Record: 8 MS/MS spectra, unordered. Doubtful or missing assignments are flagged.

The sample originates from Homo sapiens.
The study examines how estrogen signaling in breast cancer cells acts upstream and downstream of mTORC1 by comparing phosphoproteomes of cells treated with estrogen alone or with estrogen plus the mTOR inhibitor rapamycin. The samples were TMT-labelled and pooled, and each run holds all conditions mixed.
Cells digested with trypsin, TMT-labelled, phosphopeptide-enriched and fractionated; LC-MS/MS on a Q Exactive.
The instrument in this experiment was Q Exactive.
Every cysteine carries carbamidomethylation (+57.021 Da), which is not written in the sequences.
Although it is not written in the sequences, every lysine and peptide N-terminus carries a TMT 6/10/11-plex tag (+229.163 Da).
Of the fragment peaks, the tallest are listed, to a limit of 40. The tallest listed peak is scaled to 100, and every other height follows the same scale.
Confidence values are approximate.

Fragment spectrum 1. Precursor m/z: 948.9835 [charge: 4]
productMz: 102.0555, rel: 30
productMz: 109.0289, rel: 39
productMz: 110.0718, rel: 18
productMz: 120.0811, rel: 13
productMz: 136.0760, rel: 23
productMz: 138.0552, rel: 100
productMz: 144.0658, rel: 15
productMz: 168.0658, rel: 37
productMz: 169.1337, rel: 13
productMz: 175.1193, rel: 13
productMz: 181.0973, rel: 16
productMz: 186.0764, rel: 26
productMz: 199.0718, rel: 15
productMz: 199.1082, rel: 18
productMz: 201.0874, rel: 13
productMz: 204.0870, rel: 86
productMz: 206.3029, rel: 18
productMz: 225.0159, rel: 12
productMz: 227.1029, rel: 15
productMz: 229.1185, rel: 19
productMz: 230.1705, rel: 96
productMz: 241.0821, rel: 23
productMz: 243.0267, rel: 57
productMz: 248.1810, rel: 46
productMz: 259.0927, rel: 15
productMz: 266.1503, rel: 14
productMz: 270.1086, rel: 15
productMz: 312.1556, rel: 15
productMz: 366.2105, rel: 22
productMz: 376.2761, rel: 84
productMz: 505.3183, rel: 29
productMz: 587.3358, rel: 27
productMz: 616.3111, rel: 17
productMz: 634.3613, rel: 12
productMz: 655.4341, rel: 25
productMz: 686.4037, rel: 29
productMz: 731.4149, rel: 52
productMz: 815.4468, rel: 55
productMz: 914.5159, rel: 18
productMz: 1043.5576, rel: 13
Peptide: none found
Neutral mass: 3791.905 Da

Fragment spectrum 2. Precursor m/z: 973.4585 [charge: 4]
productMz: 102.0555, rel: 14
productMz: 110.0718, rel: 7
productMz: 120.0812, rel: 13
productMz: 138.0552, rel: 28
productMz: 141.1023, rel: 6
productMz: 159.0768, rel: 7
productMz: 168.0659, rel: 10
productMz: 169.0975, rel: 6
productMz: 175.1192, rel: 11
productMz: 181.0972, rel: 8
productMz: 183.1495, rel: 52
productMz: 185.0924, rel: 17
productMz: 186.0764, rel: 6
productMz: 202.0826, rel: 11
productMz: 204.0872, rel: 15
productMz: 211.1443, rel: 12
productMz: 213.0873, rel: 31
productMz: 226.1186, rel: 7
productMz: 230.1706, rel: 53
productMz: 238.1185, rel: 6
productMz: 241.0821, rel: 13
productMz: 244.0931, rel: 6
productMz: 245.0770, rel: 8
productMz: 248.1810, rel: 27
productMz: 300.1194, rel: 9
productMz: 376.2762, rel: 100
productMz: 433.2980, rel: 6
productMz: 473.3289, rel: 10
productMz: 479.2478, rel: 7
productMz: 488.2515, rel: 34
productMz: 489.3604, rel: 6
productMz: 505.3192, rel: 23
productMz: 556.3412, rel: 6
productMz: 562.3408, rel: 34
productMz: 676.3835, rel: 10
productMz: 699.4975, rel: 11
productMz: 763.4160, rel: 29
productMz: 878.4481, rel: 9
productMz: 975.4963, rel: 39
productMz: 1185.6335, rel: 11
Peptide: no peptide assigned
Neutral mass: 3889.805 Da

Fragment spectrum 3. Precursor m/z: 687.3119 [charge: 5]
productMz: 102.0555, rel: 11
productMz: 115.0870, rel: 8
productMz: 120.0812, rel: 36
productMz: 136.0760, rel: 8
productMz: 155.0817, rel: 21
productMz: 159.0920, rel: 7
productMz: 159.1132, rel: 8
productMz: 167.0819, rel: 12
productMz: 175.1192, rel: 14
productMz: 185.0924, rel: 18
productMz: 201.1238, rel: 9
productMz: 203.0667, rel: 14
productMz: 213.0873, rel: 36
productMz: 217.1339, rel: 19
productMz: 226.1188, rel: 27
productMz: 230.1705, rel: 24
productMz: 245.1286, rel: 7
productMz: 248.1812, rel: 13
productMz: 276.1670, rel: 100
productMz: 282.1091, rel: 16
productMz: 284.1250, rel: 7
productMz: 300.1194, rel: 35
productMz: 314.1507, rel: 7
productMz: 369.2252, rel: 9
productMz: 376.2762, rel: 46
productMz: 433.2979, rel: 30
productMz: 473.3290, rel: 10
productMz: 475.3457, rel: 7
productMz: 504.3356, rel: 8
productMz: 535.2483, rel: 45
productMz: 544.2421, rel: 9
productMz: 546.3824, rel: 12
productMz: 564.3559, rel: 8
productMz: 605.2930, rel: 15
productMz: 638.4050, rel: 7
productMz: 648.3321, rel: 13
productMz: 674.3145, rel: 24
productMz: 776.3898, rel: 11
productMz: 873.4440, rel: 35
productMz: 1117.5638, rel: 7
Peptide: unidentified
Neutral mass: 3431.523 Da

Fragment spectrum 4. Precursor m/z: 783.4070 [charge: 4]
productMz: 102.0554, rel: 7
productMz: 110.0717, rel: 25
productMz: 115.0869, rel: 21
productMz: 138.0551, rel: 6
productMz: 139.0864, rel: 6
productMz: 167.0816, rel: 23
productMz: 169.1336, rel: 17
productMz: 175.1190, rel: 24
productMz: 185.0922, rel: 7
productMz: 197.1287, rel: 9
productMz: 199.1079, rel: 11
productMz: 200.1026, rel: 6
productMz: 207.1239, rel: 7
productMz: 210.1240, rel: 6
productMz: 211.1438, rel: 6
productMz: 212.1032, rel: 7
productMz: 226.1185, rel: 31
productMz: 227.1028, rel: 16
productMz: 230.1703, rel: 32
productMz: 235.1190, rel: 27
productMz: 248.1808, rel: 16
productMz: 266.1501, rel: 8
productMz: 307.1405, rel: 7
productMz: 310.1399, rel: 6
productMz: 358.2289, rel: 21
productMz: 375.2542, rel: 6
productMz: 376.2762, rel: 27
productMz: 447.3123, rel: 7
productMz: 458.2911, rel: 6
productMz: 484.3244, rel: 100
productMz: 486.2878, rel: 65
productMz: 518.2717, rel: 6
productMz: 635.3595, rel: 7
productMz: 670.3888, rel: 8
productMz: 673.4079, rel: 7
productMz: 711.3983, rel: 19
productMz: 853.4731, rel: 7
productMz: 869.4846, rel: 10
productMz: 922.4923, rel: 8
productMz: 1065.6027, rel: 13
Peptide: not identified
Neutral mass: 3129.599 Da

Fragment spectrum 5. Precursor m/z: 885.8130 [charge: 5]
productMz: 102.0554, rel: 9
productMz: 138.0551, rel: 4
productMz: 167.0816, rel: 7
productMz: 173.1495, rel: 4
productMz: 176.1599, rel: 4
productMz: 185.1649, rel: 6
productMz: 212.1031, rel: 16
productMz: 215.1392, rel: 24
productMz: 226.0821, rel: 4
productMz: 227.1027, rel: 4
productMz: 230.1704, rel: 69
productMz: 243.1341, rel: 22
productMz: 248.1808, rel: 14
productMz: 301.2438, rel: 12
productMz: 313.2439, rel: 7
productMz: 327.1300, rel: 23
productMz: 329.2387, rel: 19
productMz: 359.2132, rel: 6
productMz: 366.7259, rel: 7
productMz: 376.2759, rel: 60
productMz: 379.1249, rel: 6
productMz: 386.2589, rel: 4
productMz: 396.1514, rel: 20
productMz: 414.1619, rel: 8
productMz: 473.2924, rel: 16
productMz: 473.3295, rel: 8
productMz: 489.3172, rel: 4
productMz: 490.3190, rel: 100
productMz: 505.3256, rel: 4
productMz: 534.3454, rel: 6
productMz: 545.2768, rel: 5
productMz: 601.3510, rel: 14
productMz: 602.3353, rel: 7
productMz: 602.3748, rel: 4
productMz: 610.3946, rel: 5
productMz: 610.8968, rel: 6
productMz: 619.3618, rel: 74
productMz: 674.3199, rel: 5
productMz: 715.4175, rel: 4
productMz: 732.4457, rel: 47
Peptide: no reliable match
Neutral mass: 4424.029 Da

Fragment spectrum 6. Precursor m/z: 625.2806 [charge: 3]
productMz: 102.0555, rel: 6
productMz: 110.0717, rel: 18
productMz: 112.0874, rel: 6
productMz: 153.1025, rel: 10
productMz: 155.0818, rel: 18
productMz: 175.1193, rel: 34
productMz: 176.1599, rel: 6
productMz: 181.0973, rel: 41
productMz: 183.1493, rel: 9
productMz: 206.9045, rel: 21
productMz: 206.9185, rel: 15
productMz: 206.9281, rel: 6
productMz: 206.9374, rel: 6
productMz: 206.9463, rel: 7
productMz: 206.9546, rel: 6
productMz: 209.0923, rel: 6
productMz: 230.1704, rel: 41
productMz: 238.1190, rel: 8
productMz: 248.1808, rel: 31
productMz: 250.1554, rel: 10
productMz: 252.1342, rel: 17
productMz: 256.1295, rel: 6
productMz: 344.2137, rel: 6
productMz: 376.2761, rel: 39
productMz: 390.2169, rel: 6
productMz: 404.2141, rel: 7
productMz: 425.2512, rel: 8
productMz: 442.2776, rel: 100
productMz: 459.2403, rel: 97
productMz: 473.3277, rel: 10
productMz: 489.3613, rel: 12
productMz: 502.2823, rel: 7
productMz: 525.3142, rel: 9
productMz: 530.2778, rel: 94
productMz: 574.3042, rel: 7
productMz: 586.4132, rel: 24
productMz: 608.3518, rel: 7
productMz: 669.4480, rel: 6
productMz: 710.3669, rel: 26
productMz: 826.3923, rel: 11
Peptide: NDAPT(ph)PGTSTT(ph)PGLR
Match confidence: 70%
Alternative assignments: NDAPT(ph)PGTS(ph)TTPGLR, 5%; NDAPTPGTS(ph)TT(ph)PGLR, 5%; NDAPT(ph)PGTST(ph)TPGLR, 5%
The peaks do not settle the modification site.
Protein match: Transducin-like enhancer protein 3 (TLE3, Q04726); Neutral mass: 1872.820 Da
Fragment ions, taking the likeliest candidate:
productMz: 102.0555, rel: 6, id: ?
productMz: 110.0717, rel: 18, id: ?
productMz: 112.0874, rel: 6, id: imm. R-NH3
productMz: 153.1025, rel: 10, id: ?
productMz: 155.0818, rel: 18, id: PG internal
productMz: 175.1193, rel: 34, id: y1
productMz: 176.1599, rel: 6, id: ?
productMz: 181.0973, rel: 41, id: ?
productMz: 183.1493, rel: 9, id: ?
productMz: 206.9045, rel: 21, id: ?
productMz: 206.9185, rel: 15, id: ?
productMz: 206.9281, rel: 6, id: ?
productMz: 206.9374, rel: 6, id: ?
productMz: 206.9463, rel: 7, id: ?
productMz: 206.9546, rel: 6, id: ?
productMz: 209.0923, rel: 6, id: ?
productMz: 230.1704, rel: 41, id: whole tag
productMz: 238.1190, rel: 8, id: PGT-H2O internal
productMz: 248.1808, rel: 31, id: ?
productMz: 250.1554, rel: 10, id: ?
productMz: 252.1342, rel: 17, id: ?
productMz: 256.1295, rel: 6, id: PGT internal
productMz: 344.2137, rel: 6, id: b1
productMz: 376.2761, rel: 39, id: ?
productMz: 390.2169, rel: 6, id: ?
productMz: 404.2141, rel: 7, id: ?
productMz: 425.2512, rel: 8, id: y4-NH3
productMz: 442.2776, rel: 100, id: y4
productMz: 459.2403, rel: 97, id: b2
productMz: 473.3277, rel: 10, id: ?
productMz: 489.3613, rel: 12, id: ?
productMz: 502.2823, rel: 7, id: a3
productMz: 525.3142, rel: 9, id: y5-H3PO4
productMz: 530.2778, rel: 94, id: b3
productMz: 574.3042, rel: 7, id: ?
productMz: 586.4132, rel: 24, id: ?
productMz: 608.3518, rel: 7, id: ?
productMz: 669.4480, rel: 6, id: ?
productMz: 710.3669, rel: 26, id: b5-H3PO4
productMz: 826.3923, rel: 11, id: ?

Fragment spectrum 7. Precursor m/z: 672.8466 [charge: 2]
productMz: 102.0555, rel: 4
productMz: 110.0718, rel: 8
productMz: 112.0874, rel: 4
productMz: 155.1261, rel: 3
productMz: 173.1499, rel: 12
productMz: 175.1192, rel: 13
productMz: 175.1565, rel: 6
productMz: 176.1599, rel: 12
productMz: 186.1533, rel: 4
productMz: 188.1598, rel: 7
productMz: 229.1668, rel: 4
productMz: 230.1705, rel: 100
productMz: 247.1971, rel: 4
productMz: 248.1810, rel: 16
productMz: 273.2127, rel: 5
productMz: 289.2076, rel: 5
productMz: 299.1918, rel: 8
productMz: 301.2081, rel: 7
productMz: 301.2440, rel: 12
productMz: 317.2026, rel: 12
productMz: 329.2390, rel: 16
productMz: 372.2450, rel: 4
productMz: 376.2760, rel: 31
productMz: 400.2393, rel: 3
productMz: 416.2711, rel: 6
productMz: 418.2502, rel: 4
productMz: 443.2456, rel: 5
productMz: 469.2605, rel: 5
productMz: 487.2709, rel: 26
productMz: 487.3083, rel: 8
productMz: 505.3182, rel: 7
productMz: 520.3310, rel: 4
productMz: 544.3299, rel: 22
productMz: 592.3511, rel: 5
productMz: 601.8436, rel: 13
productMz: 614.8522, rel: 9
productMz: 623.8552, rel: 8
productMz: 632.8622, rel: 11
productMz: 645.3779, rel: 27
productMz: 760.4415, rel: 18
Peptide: STS(ph)PASEK
Match confidence: 98%
Chemical formula: C48[13C]8H96N11[15N]2O22P; Protein match: MYND-type zinc finger-containing chromatin reader ZMYND8 (ZMYND8, Q9ULU4); Neutral mass: 1343.679 Da
Fragment ions:
productMz: 102.0555, rel: 4, id: imm. E
productMz: 110.0718, rel: 8, id: ?
productMz: 112.0874, rel: 4, id: ?
productMz: 155.1261, rel: 3, id: ?
productMz: 173.1499, rel: 12, id: ?
productMz: 175.1192, rel: 13, id: ?
productMz: 175.1565, rel: 6, id: ?
productMz: 176.1599, rel: 12, id: ?
productMz: 186.1533, rel: 4, id: ?
productMz: 188.1598, rel: 7, id: ?
productMz: 229.1668, rel: 4, id: ?
productMz: 230.1705, rel: 100, id: whole tag
productMz: 247.1971, rel: 4, id: ?
productMz: 248.1810, rel: 16, id: ?
productMz: 273.2127, rel: 5, id: ?
productMz: 289.2076, rel: 5, id: a1
productMz: 299.1918, rel: 8, id: ?
productMz: 301.2081, rel: 7, id: ?
productMz: 301.2440, rel: 12, id: ?
productMz: 317.2026, rel: 12, id: b1
productMz: 329.2390, rel: 16, id: ?
productMz: 372.2450, rel: 4, id: ?
productMz: 376.2760, rel: 31, id: y1
productMz: 400.2393, rel: 3, id: b2-H2O
productMz: 416.2711, rel: 6, id: ?
productMz: 418.2502, rel: 4, id: b2
productMz: 443.2456, rel: 5, id: ?
productMz: 469.2605, rel: 5, id: ?
productMz: 487.2709, rel: 26, id: b3-H3PO4
productMz: 487.3083, rel: 8, id: y2-H2O
productMz: 505.3182, rel: 7, id: y2
productMz: 520.3310, rel: 4, id: ?
productMz: 544.3299, rel: 22, id: ?
productMz: 592.3511, rel: 5, id: y3
productMz: 601.8436, rel: 13, id: ?
productMz: 614.8522, rel: 9, id: ?
productMz: 623.8552, rel: 8, id: prec-H3PO4++
productMz: 632.8622, rel: 11, id: ?
productMz: 645.3779, rel: 27, id: y4-H2O
productMz: 760.4415, rel: 18, id: y5

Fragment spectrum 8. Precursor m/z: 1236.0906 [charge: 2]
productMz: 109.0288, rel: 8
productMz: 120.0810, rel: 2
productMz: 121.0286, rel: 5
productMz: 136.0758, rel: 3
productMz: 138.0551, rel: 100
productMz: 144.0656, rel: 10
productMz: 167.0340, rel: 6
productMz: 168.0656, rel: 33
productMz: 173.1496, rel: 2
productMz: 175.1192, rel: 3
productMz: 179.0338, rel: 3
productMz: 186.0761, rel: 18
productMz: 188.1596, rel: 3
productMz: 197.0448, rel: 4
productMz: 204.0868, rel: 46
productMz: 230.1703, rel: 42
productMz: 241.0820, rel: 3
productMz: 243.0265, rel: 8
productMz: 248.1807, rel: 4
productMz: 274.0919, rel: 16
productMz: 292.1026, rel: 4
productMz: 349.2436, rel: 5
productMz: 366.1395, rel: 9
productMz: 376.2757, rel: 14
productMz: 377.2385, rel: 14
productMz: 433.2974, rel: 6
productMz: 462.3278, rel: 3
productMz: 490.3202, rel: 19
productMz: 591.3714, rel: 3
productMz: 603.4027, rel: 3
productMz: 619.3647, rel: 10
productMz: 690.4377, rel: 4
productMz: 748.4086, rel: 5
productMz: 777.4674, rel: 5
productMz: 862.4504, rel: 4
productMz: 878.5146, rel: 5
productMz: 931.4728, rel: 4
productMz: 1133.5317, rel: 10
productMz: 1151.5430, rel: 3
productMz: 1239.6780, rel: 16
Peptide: not identified
Neutral mass: 2470.167 Da